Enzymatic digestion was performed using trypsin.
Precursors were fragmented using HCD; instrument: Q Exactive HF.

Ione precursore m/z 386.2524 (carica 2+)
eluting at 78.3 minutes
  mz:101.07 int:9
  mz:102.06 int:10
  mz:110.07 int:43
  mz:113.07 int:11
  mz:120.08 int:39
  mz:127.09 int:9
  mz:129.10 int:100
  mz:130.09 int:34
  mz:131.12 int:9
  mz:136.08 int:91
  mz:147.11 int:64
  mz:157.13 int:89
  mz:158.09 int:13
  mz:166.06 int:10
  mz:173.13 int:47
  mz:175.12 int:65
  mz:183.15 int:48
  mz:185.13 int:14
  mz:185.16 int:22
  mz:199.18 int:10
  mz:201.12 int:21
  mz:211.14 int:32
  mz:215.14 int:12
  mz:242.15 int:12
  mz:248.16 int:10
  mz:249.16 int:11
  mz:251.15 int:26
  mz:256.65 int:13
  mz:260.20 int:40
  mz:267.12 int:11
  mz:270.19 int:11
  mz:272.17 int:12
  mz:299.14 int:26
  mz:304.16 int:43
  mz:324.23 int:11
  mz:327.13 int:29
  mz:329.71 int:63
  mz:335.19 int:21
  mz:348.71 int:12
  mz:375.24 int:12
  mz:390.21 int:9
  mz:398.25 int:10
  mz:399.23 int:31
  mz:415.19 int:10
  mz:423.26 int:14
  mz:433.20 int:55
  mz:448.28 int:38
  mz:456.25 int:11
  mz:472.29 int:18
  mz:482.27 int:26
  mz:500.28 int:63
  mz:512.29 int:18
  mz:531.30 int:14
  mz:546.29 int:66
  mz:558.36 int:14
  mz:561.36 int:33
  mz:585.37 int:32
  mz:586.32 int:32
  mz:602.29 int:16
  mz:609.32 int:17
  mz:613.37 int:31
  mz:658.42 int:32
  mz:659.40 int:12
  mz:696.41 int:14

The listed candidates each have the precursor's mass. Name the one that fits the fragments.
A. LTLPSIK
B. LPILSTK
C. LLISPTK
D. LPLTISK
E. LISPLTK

Chosen: B (LPILSTK). Matches (b and y ions) = 5 for A, 9 for B, 4 for C, 7 for D and 4 for E.

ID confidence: 99%
Identified fragments: y1 147.11, y2 248.16, y3 335.19, y4 448.28, y5 561.36, y6 658.42, y6²⁺ 329.71, b2 211.14, b3 324.23, y1-H2O 129.10, y1-NH3 130.09, a2 183.15
Further peaks fit a co-eluting peptide: RLETLLEER, 3+, precursor 386.89. Ions: y1 175.12, b2 270.19, y2 304.16, b3 399.23, y3 433.20, b4 500.28, y4 546.29, b5 613.37